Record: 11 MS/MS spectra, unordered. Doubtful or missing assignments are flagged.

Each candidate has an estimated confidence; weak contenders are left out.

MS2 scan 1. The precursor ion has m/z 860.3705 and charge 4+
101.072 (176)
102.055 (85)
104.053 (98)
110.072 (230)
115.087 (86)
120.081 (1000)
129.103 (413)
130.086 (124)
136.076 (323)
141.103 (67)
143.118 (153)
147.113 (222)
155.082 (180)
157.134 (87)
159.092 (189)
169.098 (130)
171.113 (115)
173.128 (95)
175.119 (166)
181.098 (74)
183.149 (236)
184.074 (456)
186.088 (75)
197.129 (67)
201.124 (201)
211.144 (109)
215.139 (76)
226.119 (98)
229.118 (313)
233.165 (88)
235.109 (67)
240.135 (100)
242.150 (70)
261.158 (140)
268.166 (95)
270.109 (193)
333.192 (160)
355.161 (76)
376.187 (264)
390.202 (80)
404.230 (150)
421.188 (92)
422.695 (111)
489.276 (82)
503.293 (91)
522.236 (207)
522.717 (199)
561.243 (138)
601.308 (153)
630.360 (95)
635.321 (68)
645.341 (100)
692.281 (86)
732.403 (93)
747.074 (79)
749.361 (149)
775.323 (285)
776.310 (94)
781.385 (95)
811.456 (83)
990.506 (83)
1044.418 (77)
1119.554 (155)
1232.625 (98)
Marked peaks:
ion	m/z
imm. F	120.081
y_1-H2O+	129.103
imm. Y	136.076
b_7-H3PO4+	775.323
imm. H	110.072
y_1+	147.113
b_10-H3PO4++	522.717
int. PGD	270.109
imm. W	159.092
imm. Q	101.072
y_2+	333.192
y_3+	404.230
b_5+	561.243
y_1-NH3+	130.086
imm. M	104.053
y_6+	781.385
y_4+	503.293
b_6+	692.281
imm. E	102.055
b_10-H3PO4+	1044.418
Suggested sequence: DRTGMMT(+79.97)PGDFASLQESHEGLSTEDYVAWK
Assignment confidence: 85%
Competing matches: other - 15%
Modified residues: phosphorylation on T7
Cleavages seen: 7 of 29
From protein: Glycogen [starch] synthase (gsy-1, O93869)
Measured neutral mass: 3437.453 Da

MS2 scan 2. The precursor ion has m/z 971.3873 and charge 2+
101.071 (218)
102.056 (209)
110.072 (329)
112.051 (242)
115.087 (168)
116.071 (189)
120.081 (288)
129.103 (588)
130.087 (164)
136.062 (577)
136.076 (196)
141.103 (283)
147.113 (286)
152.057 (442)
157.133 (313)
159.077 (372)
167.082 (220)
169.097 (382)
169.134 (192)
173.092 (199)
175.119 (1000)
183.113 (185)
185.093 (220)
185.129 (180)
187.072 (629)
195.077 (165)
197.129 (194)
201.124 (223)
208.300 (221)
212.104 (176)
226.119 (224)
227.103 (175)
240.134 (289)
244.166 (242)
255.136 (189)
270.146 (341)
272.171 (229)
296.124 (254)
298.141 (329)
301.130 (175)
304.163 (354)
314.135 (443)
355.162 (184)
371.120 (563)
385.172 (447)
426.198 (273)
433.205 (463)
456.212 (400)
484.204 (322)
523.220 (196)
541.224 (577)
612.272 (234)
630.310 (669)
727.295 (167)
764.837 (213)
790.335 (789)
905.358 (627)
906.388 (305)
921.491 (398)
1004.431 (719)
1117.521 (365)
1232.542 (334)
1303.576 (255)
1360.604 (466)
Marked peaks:
ion	m/z
y_1+	175.119
y_6+	790.335
y_8+	1004.431
b_2+	187.072
y_7+	905.358
b_6-H3PO4+	541.224
b_4-H3PO4+	371.120
y_12+	1360.604
y_3+	433.205
a_2+	159.077
y_9+	1117.521
y_2+	304.163
y_10+	1232.542
b_5-H3PO4+	484.204
y_11+	1303.576
imm. Q	101.071
imm. E	102.056
b_8-H3PO4+	727.295
Suggested sequence: DADS(+79.97)LGADIVDNQDEER
Assignment confidence: 99%
Modified residues: phosphorylation on S4
Cleavages seen: 11 of 16
From protein: DUF1754-domain-containing protein (NCU03774, Q1K7A6)
Measured neutral mass: 1940.760 Da

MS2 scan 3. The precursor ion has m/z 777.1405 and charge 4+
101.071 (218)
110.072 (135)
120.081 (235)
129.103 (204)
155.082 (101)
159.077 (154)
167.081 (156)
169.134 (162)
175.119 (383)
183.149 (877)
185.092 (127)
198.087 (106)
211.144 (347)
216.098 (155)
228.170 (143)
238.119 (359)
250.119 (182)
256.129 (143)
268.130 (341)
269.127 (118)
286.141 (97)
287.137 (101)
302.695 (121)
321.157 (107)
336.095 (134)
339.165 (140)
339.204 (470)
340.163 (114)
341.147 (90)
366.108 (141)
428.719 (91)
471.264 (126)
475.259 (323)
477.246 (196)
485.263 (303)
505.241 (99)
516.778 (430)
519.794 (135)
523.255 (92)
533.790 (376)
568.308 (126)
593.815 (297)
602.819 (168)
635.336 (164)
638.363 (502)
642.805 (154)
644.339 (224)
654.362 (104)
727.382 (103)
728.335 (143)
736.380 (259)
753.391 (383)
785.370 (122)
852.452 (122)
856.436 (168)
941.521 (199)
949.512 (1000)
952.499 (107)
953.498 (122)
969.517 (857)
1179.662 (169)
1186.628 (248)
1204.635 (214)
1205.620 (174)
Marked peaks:
ion	m/z
y_8+	949.512
int. LP-CO	183.149
b_9+	969.517
y_5+	638.363
int. PIQ	339.204
y_9-H3PO4++	516.778
y_6+	753.391
y_1+	175.119
b_10++	533.790
int. APS-H2O	238.119
int. LP	211.144
int. PST-H2O	268.130
y_8++	475.259
b_9++	485.263
y_11-H3PO4++	593.815
y_14-H3PO4++	736.380
y_11-H3PO4+	1186.628
imm. F	120.081
y_12-H3PO4++	644.339
imm. Q	101.071
a_9+	941.521
b_11+	1179.662
b_8+	856.436
int. PS-H2O	167.081
int. QS	216.098
int. SA	159.077
y_11++	642.805
int. APS	256.129
y_13-NH3++	728.335
imm. H	110.072
int. PGT(+79.97)	336.095
int. PS	185.092
int. PIQSAA	568.308
b_9-NH3+ M+1	953.498
y_14++	785.370
y_7+	852.452
int. QSA-H2O	269.127
b_9-NH3+	952.499
int. QS-H2O	198.087
b_12++	654.362
int. QSA	287.137
int. PG	155.082
int. PST	286.141
b_8++	428.719
Suggested sequence: KLGHSEFGLPIQSAAPSTPGT(+79.97)PVDSTFKR
Assignment confidence: 90%
Competing matches: KLGHSEFGLPIQSAAPST(+79.97)PGTPVDSTFKR - 5%
Modified residues: phosphorylation on T21
Cleavages seen: 12 of 28
From protein: Acetyl-CoA carboxylase (NCU08535, Q7SBL5)
Measured neutral mass: 3104.533 Da

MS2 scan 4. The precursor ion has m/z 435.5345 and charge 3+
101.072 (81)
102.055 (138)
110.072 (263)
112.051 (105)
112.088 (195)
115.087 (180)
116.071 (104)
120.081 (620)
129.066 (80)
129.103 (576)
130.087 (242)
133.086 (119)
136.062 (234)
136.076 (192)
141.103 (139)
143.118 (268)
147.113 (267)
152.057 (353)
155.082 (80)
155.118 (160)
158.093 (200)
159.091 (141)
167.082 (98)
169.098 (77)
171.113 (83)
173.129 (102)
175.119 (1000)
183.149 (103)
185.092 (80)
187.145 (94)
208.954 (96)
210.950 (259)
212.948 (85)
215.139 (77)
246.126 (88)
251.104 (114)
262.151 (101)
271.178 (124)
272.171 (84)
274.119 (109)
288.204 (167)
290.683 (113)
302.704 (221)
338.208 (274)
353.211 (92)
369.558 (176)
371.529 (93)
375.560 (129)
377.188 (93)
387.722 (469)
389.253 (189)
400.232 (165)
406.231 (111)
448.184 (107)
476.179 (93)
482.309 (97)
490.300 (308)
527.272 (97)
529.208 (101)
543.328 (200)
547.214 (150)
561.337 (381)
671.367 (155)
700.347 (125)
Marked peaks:
ion	m/z
y_1+	175.119
imm. F	120.081
y_5+	561.337
y_4+	490.300
y_5-H2O+	543.328
y_1-NH3+	158.093
imm. R-NH3	112.088
y_3+	389.253
y_2+	288.204
b_6-H3PO4+	547.214
y_2-NH3+	271.178
b_5-H3PO4+	476.179
Suggested sequence: S(+79.97)DSGFAVATTLR
Assignment confidence: 55%
Competing matches: SDS(+79.97)GFAVATTLR - 45%
From protein: DDENN domain-containing protein (NCU01659, V5IPI7)
Measured neutral mass: 1303.582 Da

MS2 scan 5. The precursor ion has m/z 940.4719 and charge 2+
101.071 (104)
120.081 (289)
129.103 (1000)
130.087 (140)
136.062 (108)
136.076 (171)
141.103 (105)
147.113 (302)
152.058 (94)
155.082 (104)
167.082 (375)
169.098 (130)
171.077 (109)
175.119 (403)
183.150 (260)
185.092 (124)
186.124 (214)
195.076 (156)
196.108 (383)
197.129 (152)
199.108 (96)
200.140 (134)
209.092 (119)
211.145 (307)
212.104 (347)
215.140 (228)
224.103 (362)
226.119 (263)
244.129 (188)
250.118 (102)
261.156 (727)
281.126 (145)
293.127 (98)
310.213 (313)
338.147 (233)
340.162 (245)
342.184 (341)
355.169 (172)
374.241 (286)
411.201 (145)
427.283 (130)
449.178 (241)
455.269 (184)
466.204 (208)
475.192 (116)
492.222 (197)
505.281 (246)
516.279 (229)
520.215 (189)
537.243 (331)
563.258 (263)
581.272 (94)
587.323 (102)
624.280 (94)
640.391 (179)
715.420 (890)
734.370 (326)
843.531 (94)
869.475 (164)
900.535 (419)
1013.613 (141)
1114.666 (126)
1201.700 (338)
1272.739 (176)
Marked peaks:
ion	m/z
y_1-H2O+	129.103
y_6+	715.420
y_2+	261.156
y_8+	900.535
int. PLM	342.184
y_11+	1201.700
y_1+	147.113
y_3+	374.241
y_4+	505.281
int. PNQ	340.162
y_2-NH3+	244.129
int. PLMI	455.269
y_12+	1272.739
int. PNQA	411.201
y_9+	1013.613
y_1-NH3+	130.087
y_10+	1114.666
b_2-H3PO4+	171.077
imm. Q	101.071
b_6-H3PO4+	581.272
Suggested sequence: TS(+79.97)PNQASTIGKPLMINK
Assignment confidence: 85%
Competing matches: T(+79.97)SPNQASTIGKPLMINK - 15%
Modified residues: phosphorylation on S2
Cleavages seen: 10 of 16
From protein: phenylalanine--tRNA ligase (NCU08888, Q1K6A2)
Measured neutral mass: 1878.929 Da

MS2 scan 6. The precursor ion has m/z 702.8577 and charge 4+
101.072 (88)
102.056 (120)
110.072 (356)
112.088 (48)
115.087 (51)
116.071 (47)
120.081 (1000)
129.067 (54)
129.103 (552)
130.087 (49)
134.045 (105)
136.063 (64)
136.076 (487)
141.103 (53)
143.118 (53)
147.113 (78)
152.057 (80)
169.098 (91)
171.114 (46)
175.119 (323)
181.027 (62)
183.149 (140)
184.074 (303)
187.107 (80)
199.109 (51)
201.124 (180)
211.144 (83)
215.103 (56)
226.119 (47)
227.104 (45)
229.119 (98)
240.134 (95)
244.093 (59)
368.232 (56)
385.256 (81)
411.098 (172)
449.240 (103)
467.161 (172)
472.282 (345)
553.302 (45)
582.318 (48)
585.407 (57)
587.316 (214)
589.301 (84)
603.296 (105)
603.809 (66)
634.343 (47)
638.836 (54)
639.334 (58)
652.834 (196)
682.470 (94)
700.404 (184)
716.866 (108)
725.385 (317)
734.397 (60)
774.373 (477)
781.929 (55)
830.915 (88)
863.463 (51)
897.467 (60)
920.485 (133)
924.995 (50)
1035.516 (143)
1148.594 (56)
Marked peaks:
ion	m/z
imm. F	120.081
imm. Y	136.076
b_13++	774.373
y_1+	175.119
b_13-H3PO4++	725.385
y_5+	587.316
b_11++	652.834
y_6+	700.404
int. DI-CO	201.124
y_9+	1035.516
int. PL-CO	183.149
y_8+	920.485
b_12++	716.866
b_10++	603.296
b_8-H3PO4++	449.240
int. DI	229.119
b_14++	830.915
imm. Q	101.072
int. PL	211.144
y_3+	385.256
b_8-H3PO4+	897.467
int. QD	244.093
y_3-NH3+	368.232
y_10+	1148.594
b_14-H3PO4++	781.929
y_7+	863.463
imm. R-NH3	112.088
b_5+	634.343
int. PLVQD	553.302
Suggested sequence: RFSSRPPS(+79.97)PLVQDILDGYLDSPIR
Assignment confidence: 95%
Modified residues: phosphorylation on S8
Cleavages seen: 13 of 23
From protein: Calponin-homology (CH) domain-containing protein (NCU00277, Q7RZT7)
Measured neutral mass: 2807.402 Da

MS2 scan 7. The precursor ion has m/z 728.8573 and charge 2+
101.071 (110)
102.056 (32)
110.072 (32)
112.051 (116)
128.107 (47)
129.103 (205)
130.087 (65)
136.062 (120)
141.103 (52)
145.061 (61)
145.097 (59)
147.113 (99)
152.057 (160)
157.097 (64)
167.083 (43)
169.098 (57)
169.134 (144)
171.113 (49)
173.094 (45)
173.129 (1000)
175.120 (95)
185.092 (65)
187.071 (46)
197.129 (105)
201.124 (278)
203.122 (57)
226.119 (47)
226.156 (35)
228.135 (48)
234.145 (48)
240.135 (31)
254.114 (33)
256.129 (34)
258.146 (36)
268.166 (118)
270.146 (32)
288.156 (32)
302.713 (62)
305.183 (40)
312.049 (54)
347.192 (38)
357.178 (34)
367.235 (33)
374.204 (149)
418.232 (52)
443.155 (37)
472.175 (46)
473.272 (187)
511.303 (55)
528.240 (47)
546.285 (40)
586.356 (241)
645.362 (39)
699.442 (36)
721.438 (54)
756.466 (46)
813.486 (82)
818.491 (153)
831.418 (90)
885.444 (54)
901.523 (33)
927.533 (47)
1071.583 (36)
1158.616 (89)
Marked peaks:
ion	m/z
a_2+	173.129
b_2+	201.124
y_6-H3PO4+	586.356
y_1-H2O+	129.103
y_5-H3PO4+	473.272
y_4-H3PO4+	374.204
y_1+	147.113
y_13-H3PO4+	1158.616
y_9-H3PO4+	813.486
y_1-NH3+	130.087
int. SG	145.061
int. GI	171.113
y_2+	234.145
int. GGI	228.135
b_6-H2O+	528.240
y_10-H3PO4+	927.533
y_8-H3PO4+	756.466
y_3+	305.183
y_7-H3PO4+	699.442
y_12-H3PO4+	1071.583
b_3-H2O+	270.146
b_3+	288.156
Suggested sequence: TVSGSNGGILVS(+79.97)ASK
Assignment confidence: 99%
Modified residues: phosphorylation on S12
Cleavages seen: 5 of 14
From protein: Ams2/SPT21 N-terminal domain-containing protein (NCU01461, A3RNI3)
Measured neutral mass: 1455.700 Da

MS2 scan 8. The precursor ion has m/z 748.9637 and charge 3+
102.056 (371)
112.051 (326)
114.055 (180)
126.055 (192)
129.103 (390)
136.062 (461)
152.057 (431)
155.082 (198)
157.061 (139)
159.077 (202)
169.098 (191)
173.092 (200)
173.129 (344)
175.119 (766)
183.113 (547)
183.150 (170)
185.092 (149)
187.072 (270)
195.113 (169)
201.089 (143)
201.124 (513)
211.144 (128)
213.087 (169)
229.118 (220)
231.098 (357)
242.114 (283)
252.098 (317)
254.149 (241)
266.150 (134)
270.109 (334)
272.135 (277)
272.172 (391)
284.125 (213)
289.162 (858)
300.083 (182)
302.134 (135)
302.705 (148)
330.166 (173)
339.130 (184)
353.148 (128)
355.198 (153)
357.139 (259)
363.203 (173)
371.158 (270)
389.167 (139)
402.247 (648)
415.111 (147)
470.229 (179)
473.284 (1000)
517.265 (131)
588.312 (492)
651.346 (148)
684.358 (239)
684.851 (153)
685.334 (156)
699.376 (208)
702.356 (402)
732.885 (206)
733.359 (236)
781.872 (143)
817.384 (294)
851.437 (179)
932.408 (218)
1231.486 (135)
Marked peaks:
ion	m/z
y_4+	473.284
y_2+	289.162
y_1+	175.119
y_3+	402.247
b_2-H2O+	183.113
b_2+	201.124
y_5+	588.312
y_6+	702.356
imm. E	102.056
int. TE	231.098
a_2+	173.129
y_7+	817.384
y_2-NH3+	272.135
int. EG	187.072
b_3-H2O+	254.149
int. EV	229.118
y_8+	932.408
int. ATE-H2O	284.125
int. SA	159.077
int. AT	173.092
int. AT-H2O	155.082
int. TEV	330.166
int. TE-H2O	213.087
y_6-NH3+	685.334
b_4-H2O+	355.198
int. SATE	389.167
y_11-H3PO4+	1231.486
int. ATE	302.134
Suggested sequence: LSATEVEGEDS(+79.97)DDDNDALNR
Assignment confidence: 90%
Modified residues: phosphorylation on S11
Cleavages seen: 9 of 19
From protein: Uncharacterized protein (NCU04199, Q1K7D5)
Measured neutral mass: 2243.869 Da

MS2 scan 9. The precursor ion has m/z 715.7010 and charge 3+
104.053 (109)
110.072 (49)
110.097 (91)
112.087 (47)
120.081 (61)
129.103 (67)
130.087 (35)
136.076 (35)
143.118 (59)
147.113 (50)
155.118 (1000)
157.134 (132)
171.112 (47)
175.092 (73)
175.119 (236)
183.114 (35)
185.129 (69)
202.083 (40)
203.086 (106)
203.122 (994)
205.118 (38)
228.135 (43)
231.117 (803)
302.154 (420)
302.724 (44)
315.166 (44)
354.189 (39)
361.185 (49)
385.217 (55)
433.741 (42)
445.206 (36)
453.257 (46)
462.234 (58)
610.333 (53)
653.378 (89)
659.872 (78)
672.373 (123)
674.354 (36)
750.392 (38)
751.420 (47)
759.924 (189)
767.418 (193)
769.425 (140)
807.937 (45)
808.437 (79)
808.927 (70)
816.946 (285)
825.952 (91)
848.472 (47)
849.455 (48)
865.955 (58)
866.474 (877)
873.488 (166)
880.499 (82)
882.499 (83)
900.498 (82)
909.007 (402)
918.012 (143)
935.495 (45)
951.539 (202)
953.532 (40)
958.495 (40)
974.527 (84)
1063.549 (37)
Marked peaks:
ion	m/z
a_2+	203.122
y_8+	866.474
b_2+	231.117
b_3+	302.154
y_17-H3PO4++	909.007
y_15-H3PO4++	816.946
y_1+	175.119
y_14-H3PO4++	759.924
y_16-H3PO4++	873.488
y_7+	769.425
int. AL-CO	157.134
y_6+	672.373
imm. M	104.053
int. MA	203.086
y_18-H3PO4++	974.527
y_12-H3PO4++	659.872
int. MA-CO	175.092
y_14++	808.927
int. AL	185.129
y_4+	462.234
y_7++	385.217
y_11-H3PO4++	610.333
y_3+	361.185
y_8-NH3+	849.455
y_8-H2O+	848.472
imm. R-NH3	112.087
y_7-H2O+	751.420
y_9-H3PO4+	935.495
int. LNS	315.166
int. LN	228.135
y_8++	433.741
int. NS	202.083
y_10-H3PO4+	1063.549
y_4-NH3+	445.206
Suggested sequence: VMALNSIVRQS(+79.97)PPPITGER
Assignment confidence: 99%
Modified residues: phosphorylation on S11
Cleavages seen: 9 of 18
From protein: CBM21 domain-containing protein (NCU08779, U9W3Q8)
Measured neutral mass: 2144.081 Da

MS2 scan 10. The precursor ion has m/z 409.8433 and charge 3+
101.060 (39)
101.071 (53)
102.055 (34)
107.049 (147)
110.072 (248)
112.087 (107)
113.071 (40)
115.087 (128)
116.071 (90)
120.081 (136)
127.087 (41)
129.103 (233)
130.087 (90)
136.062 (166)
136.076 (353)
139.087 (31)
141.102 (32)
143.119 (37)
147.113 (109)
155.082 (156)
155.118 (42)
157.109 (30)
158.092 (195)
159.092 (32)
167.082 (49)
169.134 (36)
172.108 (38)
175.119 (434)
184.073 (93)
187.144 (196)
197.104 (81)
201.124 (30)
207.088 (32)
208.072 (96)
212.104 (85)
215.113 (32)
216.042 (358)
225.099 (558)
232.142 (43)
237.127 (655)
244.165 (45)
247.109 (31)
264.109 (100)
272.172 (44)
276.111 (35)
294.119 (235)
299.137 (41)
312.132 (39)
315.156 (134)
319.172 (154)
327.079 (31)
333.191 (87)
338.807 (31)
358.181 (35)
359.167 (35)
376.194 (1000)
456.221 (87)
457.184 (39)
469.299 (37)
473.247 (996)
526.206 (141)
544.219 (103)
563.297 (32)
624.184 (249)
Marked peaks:
ion	m/z
y_4+	376.194
y_5+	473.247
y_5++	237.127
b_2+	225.099
y_1+	175.119
imm. Y	136.076
b_5-H2O+	624.184
imm. H	110.072
b_3-H3PO4+	294.119
y_1-NH3+	158.092
int. PG	155.082
y_3+	319.172
imm. R-NH3	112.087
b_5-H3PO4+	544.219
y_5-NH3+	456.221
a_2+	197.104
y_2+	232.142
int. PG-CO	127.087
int. PGSG	299.137
b_4-H3PO4+	457.184
y_4-NH3+	359.167
y_4-H2O+	358.181
b_2-H2O+	207.088
y_2-NH3+	215.113
int. SL	201.124
y_1-H2O+	157.109
Suggested sequence: SHS(+79.97)YSLPGSGR
Assignment confidence: 50%
Competing matches: SHSYS(+79.97)LPGSGR - 45%
From protein: Adenylate cyclase (cr-1, Q01631)
Measured neutral mass: 1226.508 Da

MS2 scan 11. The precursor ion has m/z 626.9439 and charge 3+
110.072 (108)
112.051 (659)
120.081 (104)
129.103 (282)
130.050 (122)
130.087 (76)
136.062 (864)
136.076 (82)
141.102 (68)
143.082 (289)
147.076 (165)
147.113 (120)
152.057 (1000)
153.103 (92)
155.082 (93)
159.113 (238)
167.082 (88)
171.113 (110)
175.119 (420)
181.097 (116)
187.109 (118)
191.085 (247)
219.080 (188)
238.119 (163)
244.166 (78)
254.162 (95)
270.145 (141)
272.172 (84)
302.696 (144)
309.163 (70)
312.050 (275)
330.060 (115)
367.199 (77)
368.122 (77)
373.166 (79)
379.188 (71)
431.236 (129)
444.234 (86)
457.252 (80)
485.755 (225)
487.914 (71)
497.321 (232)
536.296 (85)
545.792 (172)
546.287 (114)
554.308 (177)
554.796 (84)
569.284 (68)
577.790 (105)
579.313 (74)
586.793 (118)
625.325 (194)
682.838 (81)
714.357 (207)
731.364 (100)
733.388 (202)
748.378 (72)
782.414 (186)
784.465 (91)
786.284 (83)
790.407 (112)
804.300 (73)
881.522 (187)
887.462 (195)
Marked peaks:
ion	m/z
y_1+	175.119
a_2+	191.085
y_6+	714.357
y_11-H3PO4++	625.325
b_2+	219.080
y_3+	431.236
y_13-H3PO4++	731.364
y_12-H3PO4++	682.838
Suggested sequence: SMTPDQRPAT(+79.97)PADQQR
Assignment confidence: 90%
Modified residues: phosphorylation on T10
Cleavages seen: 4 of 15
From protein: CCCH zinc finger and SMR domain-containing protein (NCU07418, Q7S1F5)
Measured neutral mass: 1877.810 Da

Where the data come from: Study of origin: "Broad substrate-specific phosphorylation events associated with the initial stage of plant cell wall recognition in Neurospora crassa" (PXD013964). The origin of the sample is Neurospora crassa. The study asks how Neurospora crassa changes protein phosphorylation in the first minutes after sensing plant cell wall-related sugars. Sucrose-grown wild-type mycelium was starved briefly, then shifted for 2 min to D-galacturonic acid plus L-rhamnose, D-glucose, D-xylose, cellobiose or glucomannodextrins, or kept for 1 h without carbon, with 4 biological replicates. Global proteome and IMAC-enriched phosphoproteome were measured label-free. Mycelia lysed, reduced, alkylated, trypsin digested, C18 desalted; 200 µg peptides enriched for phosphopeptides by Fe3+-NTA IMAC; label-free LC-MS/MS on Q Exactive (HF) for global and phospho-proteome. The protease used was trypsin.